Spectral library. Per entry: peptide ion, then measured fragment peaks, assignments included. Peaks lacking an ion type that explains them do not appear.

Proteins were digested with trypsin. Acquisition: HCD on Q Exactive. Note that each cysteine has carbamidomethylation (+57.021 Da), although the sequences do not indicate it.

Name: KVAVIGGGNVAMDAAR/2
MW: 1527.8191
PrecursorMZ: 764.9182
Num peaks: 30
143.118 10 int. VA-CO
158.092 5 y1-NH3
171.113 17 int. VA
175.119 23 y1
200.176 12 a2
210.160 8 b2-H2O
211.145 6 b2-NH3
228.171 7 b2
246.156 4 y2
270.180 6 int. VAV
271.213 6 a3
281.197 7 b3-H2O
282.181 7 b3-NH3
284.197 5 int. AVI
299.208 13 b3
317.193 36 y3
370.282 25 a4
398.278 21 b4
432.221 4 y4
483.365 24 a5
511.360 15 b5
563.260 3 y5
634.297 10 y6
904.436 9 y9
961.452 24 y10
1018.473 100 y11
1131.562 70 y12
1230.630 19 y13
1301.665 33 y14
1400.726 6 y15
Confidence: 99%